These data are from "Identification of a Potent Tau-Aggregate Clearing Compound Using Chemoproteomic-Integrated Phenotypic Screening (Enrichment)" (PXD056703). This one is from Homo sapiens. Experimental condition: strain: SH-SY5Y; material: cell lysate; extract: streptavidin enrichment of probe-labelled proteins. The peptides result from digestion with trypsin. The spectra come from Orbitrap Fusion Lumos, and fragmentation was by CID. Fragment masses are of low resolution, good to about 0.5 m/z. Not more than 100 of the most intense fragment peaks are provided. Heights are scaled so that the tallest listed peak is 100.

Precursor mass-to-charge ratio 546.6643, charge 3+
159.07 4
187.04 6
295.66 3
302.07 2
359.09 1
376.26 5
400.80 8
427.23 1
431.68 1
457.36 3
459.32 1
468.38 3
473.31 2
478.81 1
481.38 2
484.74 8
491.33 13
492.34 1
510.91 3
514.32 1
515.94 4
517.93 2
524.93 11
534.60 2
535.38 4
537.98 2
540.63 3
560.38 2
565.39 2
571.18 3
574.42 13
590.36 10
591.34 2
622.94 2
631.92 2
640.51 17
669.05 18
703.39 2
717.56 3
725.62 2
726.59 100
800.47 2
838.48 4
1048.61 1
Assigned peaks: y11²⁺ 726.59 | y10²⁺ 669.05 | y9²⁺ 640.51 | b11²⁺ 574.42 | y2 491.33 | b10²⁺ 524.93 | y3 590.36 | y5²⁺ 400.80 | y11³⁺ 484.74 | b2 187.04 | y1 376.26 | y7²⁺ 535.38 | a2 159.07 | b10-H2O²⁺ 515.94 | b8 838.48 | b9²⁺ 468.38 | y6²⁺ 457.36 | precursor-H2O³⁺ 540.63 | y11-H2O²⁺ 717.56 | y3²⁺ 295.66 | b11-H2O²⁺ 565.39 | y3 M+1 591.34 | b10 1048.61 | y2 M+1 492.34
Match: SVDGPIRLPIVDK[TMT6plex] (confidence 99%)
Modifications: a TMT 6/10/11-plex tag on K13
Mass error: -0.3 ppm
Intensity explained: 87%
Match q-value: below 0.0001
Source protein: Eukaryotic peptide chain release factor GTP-binding subunit ERF3A (GSPT1, P15170)
Protein positions: 297-309
Residues whose order the peaks leave open: S1-V2, P5-I6